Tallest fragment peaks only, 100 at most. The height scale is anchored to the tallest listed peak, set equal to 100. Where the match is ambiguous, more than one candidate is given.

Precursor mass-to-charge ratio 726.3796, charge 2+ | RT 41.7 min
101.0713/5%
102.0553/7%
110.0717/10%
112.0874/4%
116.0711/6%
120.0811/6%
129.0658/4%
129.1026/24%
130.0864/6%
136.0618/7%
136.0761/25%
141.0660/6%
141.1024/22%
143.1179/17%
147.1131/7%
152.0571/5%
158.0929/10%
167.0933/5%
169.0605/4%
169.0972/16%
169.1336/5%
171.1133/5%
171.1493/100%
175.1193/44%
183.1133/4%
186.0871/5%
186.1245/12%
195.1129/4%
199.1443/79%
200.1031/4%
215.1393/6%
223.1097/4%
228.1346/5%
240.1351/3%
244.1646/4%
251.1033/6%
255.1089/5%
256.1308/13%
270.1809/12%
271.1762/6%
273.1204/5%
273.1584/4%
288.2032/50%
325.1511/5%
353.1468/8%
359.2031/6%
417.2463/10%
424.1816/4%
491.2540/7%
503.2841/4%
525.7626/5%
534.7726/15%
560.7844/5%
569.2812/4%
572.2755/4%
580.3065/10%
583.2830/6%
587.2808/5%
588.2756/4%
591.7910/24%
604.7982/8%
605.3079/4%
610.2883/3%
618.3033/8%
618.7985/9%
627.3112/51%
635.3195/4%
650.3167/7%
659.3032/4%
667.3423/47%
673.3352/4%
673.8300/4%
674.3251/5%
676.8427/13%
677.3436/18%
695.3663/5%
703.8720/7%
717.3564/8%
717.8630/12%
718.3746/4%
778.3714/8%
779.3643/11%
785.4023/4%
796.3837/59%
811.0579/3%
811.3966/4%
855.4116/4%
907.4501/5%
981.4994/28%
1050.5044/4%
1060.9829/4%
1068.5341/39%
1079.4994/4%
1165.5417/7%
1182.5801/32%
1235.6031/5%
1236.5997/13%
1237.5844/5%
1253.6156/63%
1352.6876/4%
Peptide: VVANSK[Carbamidomethyl]ESYELR, 90%
PTMs: carbamidomethylation on K6
Calculated monoisotopic mass: 1450.7416 Da
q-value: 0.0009
Precursor neutral mass: 1450.745 Da
Ion assignments: 102.0553 imm E, 112.0874 imm R-17, 136.0761 imm Y, 143.1179 internal VA-28, 158.0929 y1-17, 171.1133 internal VA, 171.1493 a2, 175.1193 y1, 186.0871 internal AN, 199.1443 b2, 223.1097 internal SY-28, 251.1033 internal SY, 255.1089 internal ANS-18, 270.1809 b3, 271.1762 y2-17, 273.1204 internal ANS, 273.1584 internal SK[Carbamidomethyl], 288.2032 y2, 417.2463 y3, 491.2540 y7^2, 525.7626 y8-18^2, 534.7726 y8^2, 580.3065 y4, 583.2830 y9-17^2, 591.7910 y9^2, 618.3033 y10-18^2, 618.7985 y10-17^2, 627.3112 y10^2, 650.3167 y5-17, 667.3423 y5, 676.8427 y11^2, 677.3436 y11^2 13C, 717.8630 precursor-17^2, 778.3714 y6-18, 779.3643 y6-17, 796.3837 y6, 981.4994 y7, 1068.5341 y8, 1165.5417 y9-17, 1182.5801 y9, 1235.6031 y10-18, 1253.6156 y10, 1352.6876 y11

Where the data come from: Organisms in this study: Escherichia coli and Homo sapiens. Sample conditions: strain: HEK-293; material: cells; method: Q Exactive, data-dependent HCD, unlabeled. Peptides were produced with trypsin as the protease. Which fragmentation method? HCD.